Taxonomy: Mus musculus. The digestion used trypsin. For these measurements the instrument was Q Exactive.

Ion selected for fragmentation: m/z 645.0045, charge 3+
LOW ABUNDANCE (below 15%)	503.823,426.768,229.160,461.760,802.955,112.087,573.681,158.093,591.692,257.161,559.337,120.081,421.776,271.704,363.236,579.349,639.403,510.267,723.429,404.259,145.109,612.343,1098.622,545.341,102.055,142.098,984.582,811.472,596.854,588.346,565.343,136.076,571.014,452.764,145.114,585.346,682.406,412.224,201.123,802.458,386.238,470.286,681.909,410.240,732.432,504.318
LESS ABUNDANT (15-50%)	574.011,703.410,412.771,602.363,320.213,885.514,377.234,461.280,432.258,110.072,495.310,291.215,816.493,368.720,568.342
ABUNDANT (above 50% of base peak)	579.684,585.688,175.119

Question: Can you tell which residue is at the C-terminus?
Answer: R, that is, arginine.

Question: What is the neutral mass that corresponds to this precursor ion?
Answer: The expression (m/z − 1.00728) × 3 evaluates to 1931.992 Da.

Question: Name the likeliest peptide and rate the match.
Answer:
1. (+144.10)-RRLS(+79.97)NVS(+79.97)LTGLGTVR | 0.99

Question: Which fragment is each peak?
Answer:
- 112.09: imm R-NH3
- 145.11: intact tag
- 158.09: y1-NH3
- 175.12: y1
- 229.16: b2++
- 257.16: y2-NH3
- 320.21: b4-H3PO4++
- 377.23: b5-H3PO4++
- 426.77: b6-H3PO4++
- 432.26: y4
- 510.27: b7-H3PO4++
- 545.34: y5
- 602.36: y6
- 612.34: parent-H3PO4+++
- 703.41: y7
- 816.49: y8
- 885.51: y9-H3PO4
- 984.58: y10-H3PO4
- 1098.62: y11-H3PO4

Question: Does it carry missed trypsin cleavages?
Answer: Uncut after R1 and R2; total 2.

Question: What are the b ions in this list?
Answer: b2.

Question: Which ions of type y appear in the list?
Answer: y1, y4, y5, y6, y7 and y8.

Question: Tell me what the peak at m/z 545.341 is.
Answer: m/z 545.341 is assigned as y5, that is, the last 5 residues (LGTVR), charge 1+.